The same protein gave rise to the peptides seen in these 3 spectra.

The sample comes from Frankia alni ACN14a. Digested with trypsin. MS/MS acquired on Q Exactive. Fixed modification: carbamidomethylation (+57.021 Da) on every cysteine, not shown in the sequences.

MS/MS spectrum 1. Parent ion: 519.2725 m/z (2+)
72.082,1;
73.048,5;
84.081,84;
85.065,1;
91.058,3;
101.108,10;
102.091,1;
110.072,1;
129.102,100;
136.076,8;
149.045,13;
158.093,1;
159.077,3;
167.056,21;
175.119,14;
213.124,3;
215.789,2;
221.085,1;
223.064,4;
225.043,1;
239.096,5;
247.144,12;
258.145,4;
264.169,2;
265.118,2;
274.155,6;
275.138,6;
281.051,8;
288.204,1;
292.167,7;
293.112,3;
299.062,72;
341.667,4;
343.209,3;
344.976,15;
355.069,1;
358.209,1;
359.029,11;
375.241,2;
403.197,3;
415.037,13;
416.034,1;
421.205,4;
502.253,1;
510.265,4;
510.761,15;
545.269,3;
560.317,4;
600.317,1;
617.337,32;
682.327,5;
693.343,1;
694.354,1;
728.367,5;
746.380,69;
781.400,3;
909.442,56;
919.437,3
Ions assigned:
y1: 175.119
y2: 288.204
y5: 560.317
y6: 617.337
y7: 746.380
y8: 909.442
b2: 292.167
b3: 421.205
y1-NH3: 158.093
y3-NH3: 358.209
y6-NH3: 600.317
y7-H2O: 728.367
b2-H2O: 274.155
b2-NH3: 275.138
b3-H2O: 403.197
a1: 101.108
a2: 264.169
prec-H2O^2: 510.265
prec-NH3^2: 510.761
imm K-NH3: 84.081
imm Y: 136.076
Shortlist:
1. KYEGGQSIR (0.99)
Another precursor seems to contribute: SAVVHSDAPR (2+, m/z 519.77): b2 159.077, b3 258.145, y3 343.209, y5 545.269, y6 682.327, y7 781.400

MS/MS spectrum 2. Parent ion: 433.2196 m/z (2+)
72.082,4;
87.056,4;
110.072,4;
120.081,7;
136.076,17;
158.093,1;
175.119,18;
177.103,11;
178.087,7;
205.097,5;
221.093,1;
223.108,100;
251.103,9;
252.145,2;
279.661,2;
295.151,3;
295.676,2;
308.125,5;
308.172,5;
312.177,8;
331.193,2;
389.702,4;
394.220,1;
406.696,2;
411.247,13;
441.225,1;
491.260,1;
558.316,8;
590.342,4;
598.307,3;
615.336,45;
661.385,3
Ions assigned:
y1: 175.119
y2: 312.177
y3: 411.247
y4: 558.316
y4^2: 279.661
y5: 615.336
y5^2: 308.172
y6^2: 389.702
b2: 251.103
b3: 308.125
y1-NH3: 158.093
y2-NH3: 295.151
y3-NH3: 394.220
y5-NH3: 598.307
a2: 223.108
int. GF-CO: 177.103
int. GF: 205.097
int. YG: 221.093
int. GFVH: 441.225
imm V: 72.082
imm H: 110.072
imm F: 120.081
imm Y: 136.076
Shortlist:
1. SYGFVHR (0.99)

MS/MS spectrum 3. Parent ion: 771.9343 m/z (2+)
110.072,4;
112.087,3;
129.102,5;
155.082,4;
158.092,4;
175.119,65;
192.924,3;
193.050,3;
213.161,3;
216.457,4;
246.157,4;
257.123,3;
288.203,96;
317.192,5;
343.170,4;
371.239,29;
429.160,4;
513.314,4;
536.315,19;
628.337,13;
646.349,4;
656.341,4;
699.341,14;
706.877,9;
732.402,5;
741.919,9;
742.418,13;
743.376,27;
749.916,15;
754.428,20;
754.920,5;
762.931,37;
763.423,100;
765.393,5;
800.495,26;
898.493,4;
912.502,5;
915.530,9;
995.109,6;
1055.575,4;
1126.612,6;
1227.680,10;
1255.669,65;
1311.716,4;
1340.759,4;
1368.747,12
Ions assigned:
y1: 175.119
y2: 288.203
y7: 800.495
y8: 915.530
y9^2: 536.315
b6: 628.337
b7: 743.376
b10: 1055.575
b11: 1126.612
b12: 1255.669
b13: 1368.747
y1-NH3: 158.092
y8-NH3: 898.493
y12-NH3: 1311.716
y13-NH3^2: 706.877
a13: 1340.759
prec-H2O^2: 762.931
prec-NH3^2: 763.423
int. RDKL: 513.314
imm R-NH3: 112.087
Shortlist:
1. ITGAERDKLAAELR (0.99)

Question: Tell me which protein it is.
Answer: Transcriptional regulator (FRAAL4541, Q0RH50).

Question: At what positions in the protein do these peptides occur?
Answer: ITGAERDKLAAELR (10-23), KYEGGQSIR (25-33), SYGFVHR (42-48).

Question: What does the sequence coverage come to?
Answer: Covered residues: 30/72 (42%).